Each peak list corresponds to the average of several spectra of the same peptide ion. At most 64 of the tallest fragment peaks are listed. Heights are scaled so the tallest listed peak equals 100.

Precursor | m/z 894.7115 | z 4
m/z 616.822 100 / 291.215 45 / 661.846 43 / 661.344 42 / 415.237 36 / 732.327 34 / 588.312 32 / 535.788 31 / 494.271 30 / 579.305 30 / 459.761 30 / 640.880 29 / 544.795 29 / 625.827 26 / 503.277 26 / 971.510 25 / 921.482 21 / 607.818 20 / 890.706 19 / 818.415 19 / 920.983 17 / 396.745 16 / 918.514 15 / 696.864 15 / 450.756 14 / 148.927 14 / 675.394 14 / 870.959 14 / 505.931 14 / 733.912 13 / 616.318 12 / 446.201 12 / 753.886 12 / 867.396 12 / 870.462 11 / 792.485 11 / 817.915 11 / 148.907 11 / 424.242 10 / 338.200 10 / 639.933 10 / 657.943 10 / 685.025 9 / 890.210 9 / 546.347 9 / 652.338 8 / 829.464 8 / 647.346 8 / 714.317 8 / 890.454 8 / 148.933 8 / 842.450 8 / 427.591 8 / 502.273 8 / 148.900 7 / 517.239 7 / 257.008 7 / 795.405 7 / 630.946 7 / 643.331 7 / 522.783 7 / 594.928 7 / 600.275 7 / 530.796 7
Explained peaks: 291.22 (y1), 338.20 (b3(2+)), 396.75 (y4(2+)), 415.24 (b5-H2O(2+)), 424.24 (b5(2+)), 427.59 (y7(3+)), 450.76 (b6-H2O(2+)), 459.76 (b6(2+)), 494.27 (b7-H2O(2+)), 502.27 (y3-H2O), 503.28 (b7(2+)), 544.80 (b8-H2O(2+)), 546.35 (b2), 588.31 (b9-H2O(2+)), 616.82 (b10-H2O(2+)), 625.83 (b10(2+)), 640.88 (y7(2+)), 652.34 (b11-H2O(2+)), 661.34 (b11(2+)), 661.85 (b11(2+)+i), 675.39 (b3), 696.86 (b12(2+)), 733.91 (y9(2+)), 753.89 (b13(2+)), 792.49 (y4), 817.92 (b14(2+)), 818.42 (b14(2+)+i), 829.46 (b5-H2O), 870.46 (y12(2+)), 870.96 (y12(2+)+i), 890.21 (parent-H2O(4+)), 890.45 (b23(3+)), 918.51 (b6), 920.98 (y13(2+)), 921.48 (y13(2+)+i), 971.51 (y14(2+))
Top hit: (itraq4)-K(itraq4)EEATASTSGAANQTTGTDADK(itraq4)TDK(itraq4)NDK(itraq4) - confident
PTMs: an iTRAQ 4-plex tag on the N-terminus, an iTRAQ 4-plex tag on K1, an iTRAQ 4-plex tag on K22, an iTRAQ 4-plex tag on K25 and an iTRAQ 4-plex tag on K28
Calculated mass: 3574.8167 Da
Explained intensity: 70%
Cleavages seen: 17 of 27

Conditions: Sample species: Plasmodium falciparum. Spectra were acquired by HCD fragmentation.